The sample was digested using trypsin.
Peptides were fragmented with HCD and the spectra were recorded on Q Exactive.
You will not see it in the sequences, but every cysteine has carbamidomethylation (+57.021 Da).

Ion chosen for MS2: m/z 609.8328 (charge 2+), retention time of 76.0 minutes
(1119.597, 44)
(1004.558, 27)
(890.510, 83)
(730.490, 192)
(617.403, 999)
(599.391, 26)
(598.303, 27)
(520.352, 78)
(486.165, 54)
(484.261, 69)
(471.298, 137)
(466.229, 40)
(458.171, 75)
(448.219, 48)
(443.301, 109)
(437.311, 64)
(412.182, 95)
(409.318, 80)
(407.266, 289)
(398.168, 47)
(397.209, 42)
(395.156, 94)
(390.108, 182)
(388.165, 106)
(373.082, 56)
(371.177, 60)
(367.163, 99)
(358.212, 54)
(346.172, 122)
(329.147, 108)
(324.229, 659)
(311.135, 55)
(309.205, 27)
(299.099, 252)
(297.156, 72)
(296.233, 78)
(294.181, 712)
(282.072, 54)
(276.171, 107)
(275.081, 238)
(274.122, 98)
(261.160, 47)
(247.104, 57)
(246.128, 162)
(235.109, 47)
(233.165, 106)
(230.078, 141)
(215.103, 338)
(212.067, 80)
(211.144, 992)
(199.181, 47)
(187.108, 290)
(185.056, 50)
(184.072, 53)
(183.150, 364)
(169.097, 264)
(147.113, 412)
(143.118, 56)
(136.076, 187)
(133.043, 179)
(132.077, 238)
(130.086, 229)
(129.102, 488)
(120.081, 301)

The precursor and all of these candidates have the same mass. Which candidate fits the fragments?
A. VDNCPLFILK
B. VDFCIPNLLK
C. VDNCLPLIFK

Answer: C
Series b and y, matched ions: 8 for A, 4 for B and 12 for C.

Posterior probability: 99%
Marked peaks: 617.403 y5 | 294.181 y2 | 324.229 LPL internal | 129.102 y1-H2O | 147.113 y1 | 215.103 b2 | 120.081 Imm-F | 187.108 a2 | 407.266 y3 | 130.086 y1-NH3 | 730.490 y6 | 390.108 DNC internal | 133.043 Imm-C(cam) | 471.298 PLIF internal | 329.147 b3 | 276.171 y2-H2O | 388.165 NCL internal | 890.510 y7 | 520.352 y4 | 484.261 CLPL internal | 437.311 LPLI internal | 371.177 CLP internal | 311.135 b3-H2O | 1119.597 y9 | 1004.558 y8 | 309.205 y5 2+